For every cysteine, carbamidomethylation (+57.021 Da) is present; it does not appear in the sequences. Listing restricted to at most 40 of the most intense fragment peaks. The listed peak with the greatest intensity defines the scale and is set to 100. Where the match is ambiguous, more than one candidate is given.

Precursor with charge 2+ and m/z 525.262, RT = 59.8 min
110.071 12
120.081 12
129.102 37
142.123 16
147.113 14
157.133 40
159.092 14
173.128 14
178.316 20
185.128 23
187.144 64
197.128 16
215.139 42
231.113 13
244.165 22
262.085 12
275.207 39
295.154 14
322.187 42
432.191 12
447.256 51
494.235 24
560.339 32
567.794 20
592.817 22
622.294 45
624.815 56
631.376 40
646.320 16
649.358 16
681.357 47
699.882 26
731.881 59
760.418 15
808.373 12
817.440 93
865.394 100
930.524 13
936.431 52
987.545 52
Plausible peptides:
#1 LAGWQGDFR (99%)
Mods: none
Molecular formula: C48H68N14O13
Calculated mass: 1048.5090 Da
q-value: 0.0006
Measured neutral mass: 1048.509 Da
Peak annotations: 322.187 y2, 494.235 y4, 622.294 y5, 808.373 y6, 865.394 y7, 936.431 y8, 185.128 b2, 157.133 a2, 120.081 Imm-F, 159.092 Imm-W
Likely also present: ITLNM[+15.9949]GLGEAIGDKK, 3+, precursor 525.95. Ions: 147.113 y1, 215.139 b2, 275.207 y2, 447.256 y4, 560.339 y5, 631.376 y6, 646.320 b6, 760.418 y7, 817.440 y8, 930.524 y9, 987.545 y10

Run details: Sample details: organism: Homo sapiens; method: Orbitrap Fusion Lumos, trypsin digest, EThcD. Protease for the digest: trypsin. Fragment ions were generated by HCD.